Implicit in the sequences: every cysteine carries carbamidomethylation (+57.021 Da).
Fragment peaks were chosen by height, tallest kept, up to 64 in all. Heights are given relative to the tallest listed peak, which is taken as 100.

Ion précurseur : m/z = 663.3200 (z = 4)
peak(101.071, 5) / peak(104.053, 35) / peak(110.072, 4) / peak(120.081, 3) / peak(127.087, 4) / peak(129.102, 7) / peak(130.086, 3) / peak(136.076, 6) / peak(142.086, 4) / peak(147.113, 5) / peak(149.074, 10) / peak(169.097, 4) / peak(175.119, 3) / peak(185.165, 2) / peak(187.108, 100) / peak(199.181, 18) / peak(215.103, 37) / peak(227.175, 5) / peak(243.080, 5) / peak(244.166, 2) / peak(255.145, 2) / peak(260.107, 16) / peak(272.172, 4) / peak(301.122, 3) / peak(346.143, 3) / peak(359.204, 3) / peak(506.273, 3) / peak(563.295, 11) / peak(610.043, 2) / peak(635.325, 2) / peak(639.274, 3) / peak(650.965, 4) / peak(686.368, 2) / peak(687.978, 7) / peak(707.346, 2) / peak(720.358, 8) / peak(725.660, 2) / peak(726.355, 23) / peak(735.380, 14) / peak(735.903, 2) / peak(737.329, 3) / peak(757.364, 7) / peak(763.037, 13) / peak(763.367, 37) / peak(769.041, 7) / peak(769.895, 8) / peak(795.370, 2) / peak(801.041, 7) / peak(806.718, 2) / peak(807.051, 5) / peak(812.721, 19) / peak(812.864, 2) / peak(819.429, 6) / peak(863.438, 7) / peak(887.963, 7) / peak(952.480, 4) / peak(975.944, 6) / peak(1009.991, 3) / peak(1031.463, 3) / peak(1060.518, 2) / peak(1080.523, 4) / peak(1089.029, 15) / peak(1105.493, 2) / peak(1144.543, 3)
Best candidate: DVMQGTDEHVVCKVQHPN(deam)GNKEK
How sure: 0.55
Not ruled out: DVMQGTDEHVVCKVQHPNGN(deam)KEK, 0.20; DVMQGTDEHVVCKVQ(deam)HPNGNKEK, 0.15
Taxon: Homo sapiens
Fragment assignments, assuming the first: y1 at 147.113, y12^2+ at 720.358, y13^2+ at 769.895, y14^2+ at 819.429, y15^2+ at 887.963, y16^2+ at 952.480, y16^3+ at 635.325, y17^2+ at 1009.991, y18^2+ at 1060.518, y18^3+ at 707.346, y19^2+ at 1089.029, y19^3+ at 726.355, y20^3+ at 769.041, y21^3+ at 812.721, b2 at 215.103, b3 at 346.143, y1-18 at 129.102, y1-17 at 130.086, y19-17^2+ at 1080.523, y20-17^2+ at 1144.543, a2 at 187.108, internal-MQ at 260.107, imm. Q at 101.071, imm. M at 104.053, imm. H at 110.072

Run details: The sample was taken from Homo sapiens. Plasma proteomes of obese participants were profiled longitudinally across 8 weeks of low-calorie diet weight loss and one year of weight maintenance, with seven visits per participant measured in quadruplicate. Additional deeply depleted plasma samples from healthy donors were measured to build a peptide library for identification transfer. Conditions of this sample: material: blood plasma; clinical group: obesity; extract: undepleted plasma digest. Protease used: trypsin. Fragmented using HCD.